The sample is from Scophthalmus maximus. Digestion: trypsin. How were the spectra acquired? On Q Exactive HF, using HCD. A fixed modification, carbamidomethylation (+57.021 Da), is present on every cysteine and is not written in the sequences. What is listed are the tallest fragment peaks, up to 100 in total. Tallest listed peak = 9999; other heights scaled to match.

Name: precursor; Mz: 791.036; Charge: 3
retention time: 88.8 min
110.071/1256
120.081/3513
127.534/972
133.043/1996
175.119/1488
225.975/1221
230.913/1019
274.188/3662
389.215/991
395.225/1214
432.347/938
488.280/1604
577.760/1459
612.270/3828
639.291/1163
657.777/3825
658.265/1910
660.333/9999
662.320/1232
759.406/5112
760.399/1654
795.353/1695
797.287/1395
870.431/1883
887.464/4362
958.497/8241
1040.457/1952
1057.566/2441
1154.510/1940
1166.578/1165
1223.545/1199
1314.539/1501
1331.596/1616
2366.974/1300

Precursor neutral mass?
It is 2370.086 Da, since (m/z − 1.00728) × 3 gives that value.

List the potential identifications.
1) DADGHLSVSSANCVAQVGDVDVR	99%

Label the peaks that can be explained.
660.333 [y(6)], 958.497 [y(9)], 759.406 [y(7)], 887.464 [y(8)], 657.777 [b(13)^2], 274.188 [y(2)], 1057.566 [y(10)], 133.043 [C(cam) immonium], 1040.457 [b(11)], 1154.510 [b(12)], 870.431 [y(8)-NH3], 795.353 [b(8)], 488.280 [y(4)], 1314.539 [b(13)], 175.119 [y(1)], 577.760 [b(12)^2], 110.071 [H immonium], 389.215 [y(3)]